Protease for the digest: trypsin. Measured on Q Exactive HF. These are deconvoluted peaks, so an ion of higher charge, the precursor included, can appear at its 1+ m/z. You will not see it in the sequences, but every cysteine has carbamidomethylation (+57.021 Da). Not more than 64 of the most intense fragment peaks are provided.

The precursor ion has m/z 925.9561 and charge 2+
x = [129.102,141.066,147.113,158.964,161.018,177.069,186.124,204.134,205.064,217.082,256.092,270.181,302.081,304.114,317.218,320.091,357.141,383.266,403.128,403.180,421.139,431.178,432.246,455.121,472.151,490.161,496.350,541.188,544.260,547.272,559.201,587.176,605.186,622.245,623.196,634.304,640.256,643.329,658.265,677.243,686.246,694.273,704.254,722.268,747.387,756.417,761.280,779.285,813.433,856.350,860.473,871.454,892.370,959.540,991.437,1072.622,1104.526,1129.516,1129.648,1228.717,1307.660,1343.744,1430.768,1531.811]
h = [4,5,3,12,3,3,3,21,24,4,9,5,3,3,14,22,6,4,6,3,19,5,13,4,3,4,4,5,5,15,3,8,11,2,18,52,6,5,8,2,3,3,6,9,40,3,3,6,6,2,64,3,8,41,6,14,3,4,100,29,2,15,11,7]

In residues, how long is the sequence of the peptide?
18 residues.

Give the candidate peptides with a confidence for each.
{"M(+15.99)GDTSDVGLVLLSDDIGK": 0.99}

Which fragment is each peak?
1129.648 -> y11; 860.473 -> y8; 634.304 -> y6; 959.540 -> y9; 747.387 -> y7; 1228.717 -> y12; 205.064 -> b2; 320.091 -> b3; 204.134 -> y2; 421.139 -> b4; 623.196 -> b6; 1343.744 -> y13; 547.272 -> y5; 317.218 -> y3; 1072.622 -> y10; 432.246 -> y4; 605.186 -> b6-H2O; 1430.768 -> y14; 722.268 -> b7; 256.092 -> b3-CH4SO; 892.370 -> b9; 658.265 -> b7-CH4SO; 1531.811 -> y15; 704.254 -> b7-H2O; 403.128 -> b4-H2O; 991.437 -> b10; 357.141 -> b4-CH4SO; 779.285 -> b8; 431.178 -> internal LSDD; 270.181 -> internal VGL; 141.066 -> b2-CH4SO; 490.161 -> b5-H2O; 217.082 -> internal DT; 383.266 -> internal GLVL; 129.102 -> y1-H2O; 177.069 -> a2; 186.124 -> y2-H2O; 694.273 -> a7; 761.280 -> b8-H2O; 304.114 -> internal DTS; 302.081 -> b3-H2O; 403.180 -> internal TSDV; 559.201 -> b6-CH4SO; 1104.526 -> b11; 147.113 -> y1

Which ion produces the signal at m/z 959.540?
The signal at m/z 959.540 corresponds to y9, namely the last 9 residues (VLLSDDIGK), charge 1+.

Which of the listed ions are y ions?
y1, y2, y3, y4, y5, y6, y7, y8, y9, y10, y11, y12, y13, y14 and y15.

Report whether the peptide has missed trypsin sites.
None.